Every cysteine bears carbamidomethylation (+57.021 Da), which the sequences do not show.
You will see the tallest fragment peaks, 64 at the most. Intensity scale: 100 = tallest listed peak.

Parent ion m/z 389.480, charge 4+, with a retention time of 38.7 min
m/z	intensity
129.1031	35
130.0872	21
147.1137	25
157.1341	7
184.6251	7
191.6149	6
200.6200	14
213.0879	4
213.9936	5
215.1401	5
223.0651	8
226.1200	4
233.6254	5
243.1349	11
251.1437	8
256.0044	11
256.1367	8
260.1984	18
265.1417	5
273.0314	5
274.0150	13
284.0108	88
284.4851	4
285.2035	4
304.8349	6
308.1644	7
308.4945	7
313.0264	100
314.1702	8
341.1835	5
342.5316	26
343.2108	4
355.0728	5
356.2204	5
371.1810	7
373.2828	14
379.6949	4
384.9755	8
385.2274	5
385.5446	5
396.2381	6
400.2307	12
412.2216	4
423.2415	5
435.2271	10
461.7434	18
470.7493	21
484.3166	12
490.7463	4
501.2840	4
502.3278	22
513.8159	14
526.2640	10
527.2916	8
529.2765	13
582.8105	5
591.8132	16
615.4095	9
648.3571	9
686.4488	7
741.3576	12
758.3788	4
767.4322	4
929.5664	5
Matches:
1) RKDEPDKAIELLK (prob. 99%)
Modifications: none | Formula: C68H119N19O22 | Calculated mass: 1553.8777 Da | Intensity explained: 53% | Source protein: Interferon-induced protein with tetratricopeptide repeats 2 (IFIT2, P09913) | Measured neutral mass: 1553.891 Da | Order taken from the database: R1-K2
Peak assignments:
147.1137,y(1) +K
260.1984,y(2) +L
373.2828,y(3) +L
502.3278,y(4) +E
615.4095,y(5) +I
686.4488,y(6) +A
929.5664,y(8) +DK
513.8159,y(9)²⁺ +P
285.2035,b(2) +RK
400.2307,b(3) +D
200.6200,b(3)²⁺
529.2765,b(4) +E
265.1417,b(4)²⁺
741.3576,b(6) +PD
371.1810,b(6)²⁺
435.2271,b(7)²⁺ +K
470.7493,b(8)²⁺ +A
314.1702,b(8)³⁺
527.2916,b(9)²⁺ +I
591.8132,b(10)²⁺ +E
648.3571,b(11)²⁺ +L
129.1031,y(1)-H2O
130.0872,y(1)-NH3
484.3166,y(4)-H2O
191.6149,b(3)-H2O²⁺
256.1367,b(4)-H2O²⁺
461.7434,b(8)-H2O²⁺
582.8105,b(10)-H2O²⁺
501.2840,a(4)
384.9755,parent-H2O⁴⁺
213.0879,int PD
215.1401,int IE-CO
243.1349,int IE
341.1835,int PDK
356.2204,int IEL
412.2216,int PDKA
385.2274,parent-H2O⁴⁺ M+1

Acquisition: Species: Homo sapiens. For digestion, trypsin was used. The technique used to fragment the peptides was HCD.